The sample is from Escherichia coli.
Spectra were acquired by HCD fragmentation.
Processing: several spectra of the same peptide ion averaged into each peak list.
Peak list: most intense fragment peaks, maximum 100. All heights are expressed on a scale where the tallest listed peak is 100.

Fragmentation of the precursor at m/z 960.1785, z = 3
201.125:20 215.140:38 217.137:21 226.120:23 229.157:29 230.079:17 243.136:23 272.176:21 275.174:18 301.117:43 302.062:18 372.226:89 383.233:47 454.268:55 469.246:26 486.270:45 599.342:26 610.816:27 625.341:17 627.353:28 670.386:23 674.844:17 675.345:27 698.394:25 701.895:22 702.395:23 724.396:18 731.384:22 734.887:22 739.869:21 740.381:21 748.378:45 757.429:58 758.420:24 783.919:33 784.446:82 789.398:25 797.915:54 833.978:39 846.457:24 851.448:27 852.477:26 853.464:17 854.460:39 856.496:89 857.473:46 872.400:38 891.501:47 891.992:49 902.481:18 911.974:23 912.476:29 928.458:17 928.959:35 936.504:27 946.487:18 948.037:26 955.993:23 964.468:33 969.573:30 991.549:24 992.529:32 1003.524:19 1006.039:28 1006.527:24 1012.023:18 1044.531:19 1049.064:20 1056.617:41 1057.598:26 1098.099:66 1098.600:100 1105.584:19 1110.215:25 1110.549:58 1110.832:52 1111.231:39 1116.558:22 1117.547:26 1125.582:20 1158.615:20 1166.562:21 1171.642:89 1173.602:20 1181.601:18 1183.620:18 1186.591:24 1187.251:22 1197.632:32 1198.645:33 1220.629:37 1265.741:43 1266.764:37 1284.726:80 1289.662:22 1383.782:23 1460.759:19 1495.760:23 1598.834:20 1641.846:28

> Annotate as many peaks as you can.
275.17 y_2 +QK, 372.23 y_3 +P, 486.27 y_4 +N, 599.34 y_5 +I, 670.39 y_6 +A, 757.43 y_7 +S, 856.50 y_8 +V, 969.57 y_9 +I, 1056.62 y_10 +S, 1171.64 y_11 +D, 1284.73 y_12 +I, 1383.78 y_13 +V, 731.38 b_6, 991.55 b_8 +FL, 1105.58 b_9 +N, 1220.63 b_10 +D, 610.82 b_10 2+, 674.84 b_11 2+ +Q, 1495.76 b_12 +F, 748.38 b_12 2+, 797.92 b_13 2+ +V, 854.46 b_14 2+ +I, 911.97 b_15 2+ +D, 1012.02 b_17 2+ +SI, 469.25 y_4-NH3, 740.38 y_7-NH3, 992.53 y_18-NH3 2+, 739.87 b_12-NH3 2+, 789.40 b_13-NH3 2+, 946.49 b_16-H2O 2+, 1003.52 b_17-NH3 2+, 675.35 b_11 2+ iso1, 758.42 y_7 iso1, 912.48 b_15 2+ iso1

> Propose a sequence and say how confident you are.
KRFGQNFLNDQFVIDSIVSAINPQK
P(correct): 0.99

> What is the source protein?
Ribosomal RNA small subunit methyltransferase A (rsmA, P06992), residues 13 to 37.

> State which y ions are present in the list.
y2, y3, y4, y5, y6, y7, y8, y9, y10, y11, y12 and y13.

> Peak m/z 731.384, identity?
Peak at m/z 731.384, assigned b_6: the first 6 residues (KRFGQN), charge 1+.

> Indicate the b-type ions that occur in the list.
b6, b8, b9, b10, b11, b12, b13, b14, b15 and b17.